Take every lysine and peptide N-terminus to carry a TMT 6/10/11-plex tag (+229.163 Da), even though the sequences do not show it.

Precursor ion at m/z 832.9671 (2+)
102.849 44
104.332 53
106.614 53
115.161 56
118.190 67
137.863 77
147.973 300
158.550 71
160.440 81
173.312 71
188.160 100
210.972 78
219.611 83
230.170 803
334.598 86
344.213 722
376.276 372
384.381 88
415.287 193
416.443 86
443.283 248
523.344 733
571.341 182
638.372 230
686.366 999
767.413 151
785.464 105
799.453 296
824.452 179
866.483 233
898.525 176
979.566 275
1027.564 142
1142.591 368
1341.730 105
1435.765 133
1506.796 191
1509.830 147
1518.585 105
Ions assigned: 376.28 y1; 523.34 y2; 638.37 y3; 767.41 y4; 866.48 y5; 979.57 y6; 344.21 b1; 443.28 b2; 571.34 b3; 686.37 b4; 799.45 b5; 898.53 b6; 1027.56 b7; 1142.59 b8; 415.29 a2; 824.45 p-NH3^2; 230.17 tag ion
Top hit: NVQDLVEDFK
Probability correct: 0.99
Molecular formula: C69[13C]8H123N15[15N]2O23 | Monoisotopic mass: 1663.9187 Da | Intensity explained: 74% | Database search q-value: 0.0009 | Measured neutral mass: 1663.920 Da | Order not shown by the fragments: none

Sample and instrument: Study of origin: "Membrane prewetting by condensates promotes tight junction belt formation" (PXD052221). Source organism: Canis lupus familiaris. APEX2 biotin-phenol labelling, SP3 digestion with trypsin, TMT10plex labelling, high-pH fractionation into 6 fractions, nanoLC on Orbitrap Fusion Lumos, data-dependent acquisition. The sample: strain: MDCK-II. The proteins underwent trypsin digestion. Measurements were performed with Orbitrap Fusion Lumos as the instrument.